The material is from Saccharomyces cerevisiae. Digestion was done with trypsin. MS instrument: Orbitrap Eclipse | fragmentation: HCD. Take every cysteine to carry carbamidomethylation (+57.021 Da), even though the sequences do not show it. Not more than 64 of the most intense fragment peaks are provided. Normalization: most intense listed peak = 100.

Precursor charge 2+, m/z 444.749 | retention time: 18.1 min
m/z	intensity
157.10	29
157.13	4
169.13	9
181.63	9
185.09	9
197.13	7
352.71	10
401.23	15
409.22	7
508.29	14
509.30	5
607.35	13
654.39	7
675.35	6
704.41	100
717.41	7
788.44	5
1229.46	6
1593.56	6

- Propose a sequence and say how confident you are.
  SPPVVAYR
Confidence: very strong
Next best: -

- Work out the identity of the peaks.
  409.22 is y3, 508.29 is y4, 607.35 is y5, 704.41 is y6, 352.71 is y6^2, 401.23 is y7^2, 185.09 is b2, 157.10 is a2, 169.13 is int PV-CO, 197.13 is int PV

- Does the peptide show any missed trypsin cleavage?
  No.

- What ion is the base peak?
  The ion at m/z 704.41 is y6, corresponding to the last 6 residues (PVVAYR), charge 1+.